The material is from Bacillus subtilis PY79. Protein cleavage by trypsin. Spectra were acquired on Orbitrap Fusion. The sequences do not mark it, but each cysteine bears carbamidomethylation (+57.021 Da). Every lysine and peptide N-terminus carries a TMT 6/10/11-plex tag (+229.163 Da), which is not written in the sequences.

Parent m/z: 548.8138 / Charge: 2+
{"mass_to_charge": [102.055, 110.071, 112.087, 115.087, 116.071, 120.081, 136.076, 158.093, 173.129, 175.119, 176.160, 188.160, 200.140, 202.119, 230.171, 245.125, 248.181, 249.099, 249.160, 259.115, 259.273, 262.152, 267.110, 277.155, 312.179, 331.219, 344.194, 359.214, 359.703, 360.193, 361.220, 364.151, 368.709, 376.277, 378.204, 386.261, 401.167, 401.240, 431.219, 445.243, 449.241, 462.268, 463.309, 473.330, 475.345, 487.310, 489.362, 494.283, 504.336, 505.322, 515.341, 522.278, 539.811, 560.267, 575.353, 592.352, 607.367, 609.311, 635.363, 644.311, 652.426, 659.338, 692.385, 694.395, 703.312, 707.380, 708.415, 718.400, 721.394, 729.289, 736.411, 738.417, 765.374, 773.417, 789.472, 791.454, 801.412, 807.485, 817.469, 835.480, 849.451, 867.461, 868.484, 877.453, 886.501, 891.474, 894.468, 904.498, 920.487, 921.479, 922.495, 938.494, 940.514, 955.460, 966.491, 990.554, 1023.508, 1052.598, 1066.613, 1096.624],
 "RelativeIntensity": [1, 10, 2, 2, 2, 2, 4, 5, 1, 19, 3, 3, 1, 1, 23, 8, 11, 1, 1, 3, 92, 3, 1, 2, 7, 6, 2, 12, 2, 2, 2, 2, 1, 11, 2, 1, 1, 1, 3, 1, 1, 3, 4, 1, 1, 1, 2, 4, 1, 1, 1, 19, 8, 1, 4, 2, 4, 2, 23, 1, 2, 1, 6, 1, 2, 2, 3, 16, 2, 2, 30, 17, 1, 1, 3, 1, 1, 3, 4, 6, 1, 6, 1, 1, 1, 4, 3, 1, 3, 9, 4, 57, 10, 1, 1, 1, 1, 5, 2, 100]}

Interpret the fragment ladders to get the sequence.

The precursor's neutral mass is 1095.613 Da, given m/z 548.8138 and charge 2+.

Reading from the C-terminal end, the y series starts at water plus a proton (19.018):
y1 175.119: +156.101 = R
y2 262.152: +87.033 = S
y3 361.220: +99.068 = V
y4 462.268: +101.048 = T
y5 575.353: +113.085 = L/I
y6 738.417: +163.064 = Y
Final y -> MH+: 358.20 = E with the terminal +229.16

b ladder (N-terminus first), start = proton (1.007):
b1 359.214: +358.207 = E with the terminal +229.16
b2 522.278: +163.064 = Y
b3 635.363: +113.085 = L/I
b4 736.411: +101.048 = T
b5 835.480: +99.069 = V
From the last b ion to the whole peptide (MH+ - H2O): 243.13 = maybe R + S; order not shown

Sequence matched: EYLTVSR (theoretical mass 1095.613 Da). The steps do not tell L from I, so the letters chosen there are not shown by the ladders.

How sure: near certain
Peak identities:
E immonium	102.055
R-17 immonium	112.087
Y immonium	136.076
y1-17	158.093
y1	175.119
cleaved tag	230.171
y2-17	245.125
y2	262.152
a1	331.219
y3-17	344.194
b1	359.214
internal-YLT-18	360.193
y3	361.220
internal-YLT	378.204
internal-LTVS	401.240
y4-17	445.243
y4	462.268
a2	494.283
b2	522.278
p-18^2+	539.811
y5	575.353
a3	607.367
b3	635.363
a4	708.415
b4-18	718.400
y6-17	721.394
b4	736.411
y6	738.417
a5	807.485
b5-18	817.469
b5	835.480
b6-18	904.498
p	1096.624